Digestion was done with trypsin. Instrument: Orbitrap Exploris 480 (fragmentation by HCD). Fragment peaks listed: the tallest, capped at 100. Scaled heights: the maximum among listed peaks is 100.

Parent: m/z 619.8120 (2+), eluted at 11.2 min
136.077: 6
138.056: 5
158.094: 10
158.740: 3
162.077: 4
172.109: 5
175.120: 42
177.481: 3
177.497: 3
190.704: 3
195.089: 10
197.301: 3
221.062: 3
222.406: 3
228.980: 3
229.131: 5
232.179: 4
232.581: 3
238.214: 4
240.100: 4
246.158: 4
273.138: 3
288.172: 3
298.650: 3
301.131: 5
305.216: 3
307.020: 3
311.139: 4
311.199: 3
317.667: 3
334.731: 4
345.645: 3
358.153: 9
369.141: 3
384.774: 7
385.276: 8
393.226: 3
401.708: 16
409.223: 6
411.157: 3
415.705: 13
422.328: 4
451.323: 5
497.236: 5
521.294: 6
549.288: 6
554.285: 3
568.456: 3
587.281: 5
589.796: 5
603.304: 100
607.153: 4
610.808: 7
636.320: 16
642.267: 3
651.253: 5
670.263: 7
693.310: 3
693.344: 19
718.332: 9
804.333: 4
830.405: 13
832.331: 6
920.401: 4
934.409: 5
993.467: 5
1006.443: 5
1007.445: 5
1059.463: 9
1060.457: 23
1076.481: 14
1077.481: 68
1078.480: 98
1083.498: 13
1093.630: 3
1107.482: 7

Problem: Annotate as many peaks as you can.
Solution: 136.077 [imm Y], 158.094 [y1-NH3], 175.120 [y1], 229.131 [y2-NH3], 246.158 [y2], 305.216 [tag ion], 358.153 [int(GHY)], 409.223 [y3], 415.705 [b5^2], 497.236 [b6^2], 521.294 [b2], 603.304 [y5], 610.808 [p-H2O^2], 636.320 [b3], 693.344 [b4], 718.332 [y6], 830.405 [b5], 993.467 [b6]

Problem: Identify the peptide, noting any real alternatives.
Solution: [TMTpro]-SEDGHYAR
How sure: 0.98